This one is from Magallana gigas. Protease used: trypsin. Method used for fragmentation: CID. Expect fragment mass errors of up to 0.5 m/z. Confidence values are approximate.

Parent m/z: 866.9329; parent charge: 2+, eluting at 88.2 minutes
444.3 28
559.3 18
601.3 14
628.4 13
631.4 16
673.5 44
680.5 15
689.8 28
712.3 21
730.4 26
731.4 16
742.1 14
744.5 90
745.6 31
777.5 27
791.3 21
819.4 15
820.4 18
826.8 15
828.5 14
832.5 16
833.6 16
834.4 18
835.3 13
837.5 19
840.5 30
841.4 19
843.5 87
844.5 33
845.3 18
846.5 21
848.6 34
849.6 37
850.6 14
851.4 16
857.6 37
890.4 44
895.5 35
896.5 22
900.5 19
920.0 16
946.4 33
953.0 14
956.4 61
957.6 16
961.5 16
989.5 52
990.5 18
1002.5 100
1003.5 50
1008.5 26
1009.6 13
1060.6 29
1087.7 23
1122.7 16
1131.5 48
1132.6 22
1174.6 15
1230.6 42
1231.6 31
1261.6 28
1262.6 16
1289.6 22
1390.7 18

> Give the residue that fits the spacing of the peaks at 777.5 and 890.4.
The peaks are 112.9 apart, matching leucine or isoleucine (L/I) with residue mass 113.1.

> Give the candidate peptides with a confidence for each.
VSGVEC[+71.0371]MIVANDPTVK
Posterior probability: 90%

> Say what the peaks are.
444.3 [y4+] | 559.3 [y5+] | 631.4 [y11++] | 673.5 [y6+] | 744.5 [y7+] | 745.6 [y7+ 13C] | 777.5 [b7+] | 843.5 [y8+] | 844.5 [y8+ 13C] | 857.6 [parent-H2O++] | 890.4 [b8+] | 956.4 [y9+] | 989.5 [b9+] | 990.5 [b9+ 13C] | 1060.6 [b10+] | 1087.7 [y10+] | 1174.6 [b11+] | 1261.6 [y11+] | 1262.6 [y11+ 13C] | 1289.6 [b12+] | 1390.7 [y12+]

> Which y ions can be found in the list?
y4, y5, y6, y7, y8, y9, y10, y11 and y12.

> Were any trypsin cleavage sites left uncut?
The peptide contains none.

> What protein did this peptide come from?
methylcrotonoyl-CoA carboxylase (A0A8W8NWY2), residues 124 to 139; the same sequence is also encoded elsewhere (other genes: 3).